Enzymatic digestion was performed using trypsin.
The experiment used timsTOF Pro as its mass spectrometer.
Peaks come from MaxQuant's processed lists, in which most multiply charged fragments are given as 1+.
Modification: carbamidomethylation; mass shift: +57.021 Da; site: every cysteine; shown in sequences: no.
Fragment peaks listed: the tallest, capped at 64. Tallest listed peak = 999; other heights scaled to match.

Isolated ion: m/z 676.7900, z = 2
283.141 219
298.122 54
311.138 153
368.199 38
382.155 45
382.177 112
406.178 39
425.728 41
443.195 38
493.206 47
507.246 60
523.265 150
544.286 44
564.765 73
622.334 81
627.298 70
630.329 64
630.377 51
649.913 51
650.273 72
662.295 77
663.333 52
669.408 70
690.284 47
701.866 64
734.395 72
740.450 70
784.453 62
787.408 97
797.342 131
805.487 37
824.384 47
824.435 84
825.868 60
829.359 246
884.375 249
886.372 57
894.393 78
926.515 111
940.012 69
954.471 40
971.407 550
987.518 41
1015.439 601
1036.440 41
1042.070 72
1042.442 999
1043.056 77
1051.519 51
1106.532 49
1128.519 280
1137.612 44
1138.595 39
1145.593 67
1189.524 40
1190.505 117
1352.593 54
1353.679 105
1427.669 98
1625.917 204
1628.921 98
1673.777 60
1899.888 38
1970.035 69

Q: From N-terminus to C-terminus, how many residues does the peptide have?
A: 10 residues in total.

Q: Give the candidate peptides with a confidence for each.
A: {"YFASSFEWCR": "99%"}

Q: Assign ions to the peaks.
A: 311.138 = b2, 382.177 = b3, 650.273 = y4, 797.342 = y5, 884.375 = y6, 971.407 = y7, 1042.442 = y8, 1189.524 = y9

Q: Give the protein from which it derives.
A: F-box only protein 2 (FBXO2, Q9UK22), residues 168 to 177.

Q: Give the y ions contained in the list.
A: y4, y5, y6, y7, y8 and y9.